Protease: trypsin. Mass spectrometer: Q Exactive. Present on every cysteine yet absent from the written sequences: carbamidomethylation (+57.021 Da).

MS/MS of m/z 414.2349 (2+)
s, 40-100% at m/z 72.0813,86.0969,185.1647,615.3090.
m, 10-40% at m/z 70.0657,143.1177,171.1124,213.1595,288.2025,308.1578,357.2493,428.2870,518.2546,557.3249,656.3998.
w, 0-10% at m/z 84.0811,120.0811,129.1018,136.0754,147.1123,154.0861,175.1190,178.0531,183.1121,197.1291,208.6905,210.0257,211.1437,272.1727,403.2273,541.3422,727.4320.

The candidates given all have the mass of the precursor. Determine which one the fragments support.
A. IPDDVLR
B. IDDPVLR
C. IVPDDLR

IVPDDLR, labeled C. Totals of matched b and y ions: 3 for A, 2 for B and 7 for C.

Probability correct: 98%
Interpreted peaks:
- 70.0657: imm. P
- 72.0813: imm. V
- 86.0969: imm. L/I
- 175.1190: y1
- 185.1647: a2
- 197.1291: VP internal
- 213.1595: b2
- 288.2025: y2
- 308.1578: y5 2+
- 403.2273: y3
- 518.2546: y4
- 615.3090: y5
Apparently also in the isolation window: VAVEAPLK, charge 2, m/z 413.75; its peaks: y1 147.1123, b2 171.1124, y3 357.2493, y4 428.2870, y5 557.3249, y6 656.3998, y7 727.4320